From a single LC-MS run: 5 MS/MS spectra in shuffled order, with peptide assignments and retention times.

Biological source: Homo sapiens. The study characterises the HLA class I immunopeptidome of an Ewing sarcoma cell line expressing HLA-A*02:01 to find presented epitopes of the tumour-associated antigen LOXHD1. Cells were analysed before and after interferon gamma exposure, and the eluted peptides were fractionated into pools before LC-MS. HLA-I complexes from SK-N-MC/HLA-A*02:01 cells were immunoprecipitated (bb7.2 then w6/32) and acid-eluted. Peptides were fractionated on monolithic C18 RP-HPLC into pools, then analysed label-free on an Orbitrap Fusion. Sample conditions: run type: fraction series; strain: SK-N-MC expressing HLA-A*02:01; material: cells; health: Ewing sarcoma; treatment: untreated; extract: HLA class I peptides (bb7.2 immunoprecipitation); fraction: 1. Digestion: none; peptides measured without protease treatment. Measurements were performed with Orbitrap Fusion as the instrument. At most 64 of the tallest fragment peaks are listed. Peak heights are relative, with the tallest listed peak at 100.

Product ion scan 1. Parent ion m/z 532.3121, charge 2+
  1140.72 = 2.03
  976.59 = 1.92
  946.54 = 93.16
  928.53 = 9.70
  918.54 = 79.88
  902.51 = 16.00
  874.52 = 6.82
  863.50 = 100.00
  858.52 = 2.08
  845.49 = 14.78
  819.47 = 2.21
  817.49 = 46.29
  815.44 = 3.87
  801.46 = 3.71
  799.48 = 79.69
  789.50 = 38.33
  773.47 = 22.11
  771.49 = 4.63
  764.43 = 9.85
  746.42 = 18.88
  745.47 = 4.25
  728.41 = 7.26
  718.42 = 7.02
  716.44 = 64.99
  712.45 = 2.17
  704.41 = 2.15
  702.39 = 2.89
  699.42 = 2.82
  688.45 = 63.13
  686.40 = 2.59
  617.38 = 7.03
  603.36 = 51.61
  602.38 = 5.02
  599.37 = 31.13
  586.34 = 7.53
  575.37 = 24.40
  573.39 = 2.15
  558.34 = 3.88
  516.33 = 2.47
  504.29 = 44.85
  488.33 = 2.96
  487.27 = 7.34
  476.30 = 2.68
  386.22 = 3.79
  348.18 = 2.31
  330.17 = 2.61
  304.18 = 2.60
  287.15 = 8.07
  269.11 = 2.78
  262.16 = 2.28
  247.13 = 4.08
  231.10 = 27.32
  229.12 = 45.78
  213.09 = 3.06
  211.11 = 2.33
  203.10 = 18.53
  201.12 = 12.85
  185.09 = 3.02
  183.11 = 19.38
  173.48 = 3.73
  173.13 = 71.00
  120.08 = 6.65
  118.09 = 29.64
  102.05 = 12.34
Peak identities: 118.09: y1 +V | 247.13: y2 +E | 348.18: y3 +T | 863.50: y7 | 976.59: y8 +L | 201.12: b2 +SL | 504.29: b4 +FR | 603.36: b5 +V | 716.44: b6 +I | 817.49: b7 +T | 946.54: b8 +E | 229.12: y2-H2O | 330.17: y3-H2O | 845.49: y7-H2O | 183.11: b2-H2O | 487.27: b4-NH3 | 586.34: b5-NH3 | 699.42: b6-NH3 | 799.48: b7-H2O | 928.53: b8-H2O | 173.13: a2 | 476.30: a4 | 575.37: a5 | 688.45: a6 | 789.50: a7 | 918.54: a8 | 203.10: internal TE-CO | 213.09: internal TE-H2O | 231.10: internal TE | 304.18: internal FR | 516.33: internal LFRV | 120.08: Imm-F
Leading candidate: SLFRVITEV (99%)
RT (min): 83.9

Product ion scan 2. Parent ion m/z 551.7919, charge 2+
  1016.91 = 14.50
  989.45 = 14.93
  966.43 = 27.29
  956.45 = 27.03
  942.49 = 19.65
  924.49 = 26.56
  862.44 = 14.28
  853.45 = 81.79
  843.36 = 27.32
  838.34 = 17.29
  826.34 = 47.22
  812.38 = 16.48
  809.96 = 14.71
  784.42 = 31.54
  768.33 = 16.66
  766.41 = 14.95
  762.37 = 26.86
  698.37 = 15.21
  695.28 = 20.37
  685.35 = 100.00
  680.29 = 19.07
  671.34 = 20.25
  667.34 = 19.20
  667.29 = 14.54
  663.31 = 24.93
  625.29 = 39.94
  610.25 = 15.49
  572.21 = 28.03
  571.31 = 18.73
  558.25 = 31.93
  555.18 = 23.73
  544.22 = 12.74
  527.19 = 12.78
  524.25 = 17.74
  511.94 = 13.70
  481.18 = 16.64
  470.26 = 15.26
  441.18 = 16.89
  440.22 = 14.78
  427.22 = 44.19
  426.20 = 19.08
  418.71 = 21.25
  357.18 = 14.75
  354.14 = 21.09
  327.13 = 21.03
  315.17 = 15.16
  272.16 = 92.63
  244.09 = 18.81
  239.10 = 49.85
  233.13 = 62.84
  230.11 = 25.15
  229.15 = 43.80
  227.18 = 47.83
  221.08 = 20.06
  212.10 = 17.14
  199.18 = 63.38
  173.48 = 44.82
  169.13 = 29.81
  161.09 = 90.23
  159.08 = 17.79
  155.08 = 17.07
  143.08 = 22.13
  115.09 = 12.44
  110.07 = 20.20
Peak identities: 161.09: y2 +AA | 227.18: b2 +IL | 470.26: b4 +DQ | 571.31: b5 +T | 685.35: b6 +N | 784.42: b7 +V | 942.49: b9 +SA | 143.08: y2-H2O | 667.34: b6-H2O | 766.41: b7-H2O | 853.45: b8-H2O | 924.49: b9-H2O | 199.18: a2 | 212.10: internal SAA-H2O | 230.11: internal SAA | 315.17: internal TNV | 357.18: internal LDQ
Leading candidate: ILDQTNVSAAA (99%)
RT (min): 49.8

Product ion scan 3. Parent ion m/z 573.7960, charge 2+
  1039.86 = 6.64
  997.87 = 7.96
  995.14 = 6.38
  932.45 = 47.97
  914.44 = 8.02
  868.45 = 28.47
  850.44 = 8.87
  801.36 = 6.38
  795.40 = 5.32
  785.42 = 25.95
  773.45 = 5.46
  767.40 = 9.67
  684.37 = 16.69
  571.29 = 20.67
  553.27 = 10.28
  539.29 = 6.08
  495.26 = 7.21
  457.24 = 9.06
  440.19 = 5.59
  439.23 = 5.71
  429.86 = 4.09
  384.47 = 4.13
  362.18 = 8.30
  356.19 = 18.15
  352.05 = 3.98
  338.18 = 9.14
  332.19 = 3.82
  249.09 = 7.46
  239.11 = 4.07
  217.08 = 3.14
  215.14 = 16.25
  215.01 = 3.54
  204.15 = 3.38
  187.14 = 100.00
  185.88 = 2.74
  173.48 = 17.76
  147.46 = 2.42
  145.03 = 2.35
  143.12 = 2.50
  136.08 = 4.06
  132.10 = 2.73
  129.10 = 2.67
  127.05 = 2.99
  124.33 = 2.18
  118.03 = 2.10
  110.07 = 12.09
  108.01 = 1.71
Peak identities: 132.10: y1 +L | 356.19: y3 +HS | 457.24: y4 +T | 571.29: y5 +N | 684.37: y6 +L | 785.42: y7 +T | 932.45: y8 +M[Oxidation] | 215.14: b2 +TL | 362.18: b3 +M[Oxidation] | 338.18: y3-H2O | 439.23: y4-H2O | 553.27: y5-H2O | 767.40: y7-H2O | 868.45: y8-CH4SO | 914.44: y8-H2O | 187.14: a2 | 239.11: internal TH | 249.09: internal M[Oxidation]T | 440.19: internal NTHS | 110.07: Imm-H
Leading candidate: TLM[Oxidation]TLNTHSL (99%)
RT (min): 49.3

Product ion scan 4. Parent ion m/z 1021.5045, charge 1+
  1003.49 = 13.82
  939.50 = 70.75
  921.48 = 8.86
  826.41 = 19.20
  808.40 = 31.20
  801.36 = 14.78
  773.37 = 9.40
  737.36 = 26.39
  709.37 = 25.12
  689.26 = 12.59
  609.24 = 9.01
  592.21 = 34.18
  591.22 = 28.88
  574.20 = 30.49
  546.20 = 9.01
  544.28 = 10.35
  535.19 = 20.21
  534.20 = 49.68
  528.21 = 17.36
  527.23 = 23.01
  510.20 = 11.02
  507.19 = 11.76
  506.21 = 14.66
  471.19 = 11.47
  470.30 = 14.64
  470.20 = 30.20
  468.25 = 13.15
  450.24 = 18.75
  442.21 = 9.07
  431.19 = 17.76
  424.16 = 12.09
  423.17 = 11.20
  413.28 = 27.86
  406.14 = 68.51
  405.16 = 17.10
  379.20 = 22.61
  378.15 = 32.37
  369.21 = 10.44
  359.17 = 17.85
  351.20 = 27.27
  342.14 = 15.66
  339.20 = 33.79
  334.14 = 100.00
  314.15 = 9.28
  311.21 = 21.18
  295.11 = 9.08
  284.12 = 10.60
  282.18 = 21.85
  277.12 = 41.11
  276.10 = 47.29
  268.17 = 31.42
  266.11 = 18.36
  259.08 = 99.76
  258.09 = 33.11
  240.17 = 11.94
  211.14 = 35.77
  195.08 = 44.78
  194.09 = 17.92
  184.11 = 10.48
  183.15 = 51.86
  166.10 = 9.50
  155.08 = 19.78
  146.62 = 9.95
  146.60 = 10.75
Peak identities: 413.28: y4 | 470.30: y5 +G | 276.10: b2 +QM[Oxidation] | 423.17: b3 +F | 609.24: b5 +EG | 359.17: b3-CH4SO | 534.20: b4-H2O | 535.19: b4-NH3 | 591.22: b5-H2O | 592.21: b5-NH3 | 689.26: b6-NH3 | 801.36: b7-H2O | 826.41: b8-CH4SO | 1003.49: precursor-H2O
Leading candidate: QM[Oxidation]FEGPLAL (99%)
RT (min): 86.1

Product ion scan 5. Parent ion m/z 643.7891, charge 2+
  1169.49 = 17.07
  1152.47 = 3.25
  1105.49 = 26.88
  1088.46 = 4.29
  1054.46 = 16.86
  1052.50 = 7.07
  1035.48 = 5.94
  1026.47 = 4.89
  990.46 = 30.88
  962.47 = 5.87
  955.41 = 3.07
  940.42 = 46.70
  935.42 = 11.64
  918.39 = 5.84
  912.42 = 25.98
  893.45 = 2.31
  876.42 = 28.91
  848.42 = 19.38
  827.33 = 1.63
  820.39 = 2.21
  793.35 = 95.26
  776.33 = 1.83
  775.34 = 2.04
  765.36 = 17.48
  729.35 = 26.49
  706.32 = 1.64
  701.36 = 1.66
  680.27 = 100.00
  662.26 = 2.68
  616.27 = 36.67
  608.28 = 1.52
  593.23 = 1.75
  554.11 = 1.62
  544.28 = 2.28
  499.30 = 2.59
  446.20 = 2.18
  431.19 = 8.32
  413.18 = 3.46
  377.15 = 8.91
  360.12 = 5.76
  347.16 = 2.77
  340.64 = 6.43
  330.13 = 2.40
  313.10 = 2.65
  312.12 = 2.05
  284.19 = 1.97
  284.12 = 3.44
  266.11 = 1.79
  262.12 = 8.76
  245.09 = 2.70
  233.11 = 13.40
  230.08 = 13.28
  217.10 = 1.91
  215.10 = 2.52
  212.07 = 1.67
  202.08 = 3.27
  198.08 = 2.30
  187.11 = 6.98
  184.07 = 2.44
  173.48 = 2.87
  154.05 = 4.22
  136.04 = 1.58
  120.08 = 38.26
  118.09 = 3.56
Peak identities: 118.09: y1 +V | 233.11: y2 +D | 347.16: y3 +N | 1052.50: y9 | 680.27: b6 | 340.64: b6++ | 793.35: b7 +I | 940.42: b8 +F | 1054.46: b9 +N | 1169.49: b10 +D | 215.10: y2-H2O | 330.13: y3-NH3 | 1035.48: y9-NH3 | 616.27: b6-CH4SO | 662.26: b6-H2O | 729.35: b7-CH4SO | 775.34: b7-H2O | 876.42: b8-CH4SO | 990.46: b9-CH4SO | 1105.49: b10-CH4SO | 1152.47: b10-NH3 | 765.36: a7 | 912.42: a8 | 1026.47: a9 | 202.08: internal ND-CO | 230.08: internal ND | 262.12: internal FN | 377.15: internal FND | 446.20: internal SRSD | 120.08: Imm-F
Leading candidate: SM[Oxidation]SRSDIFNDV (99%)
RT (min): 55.7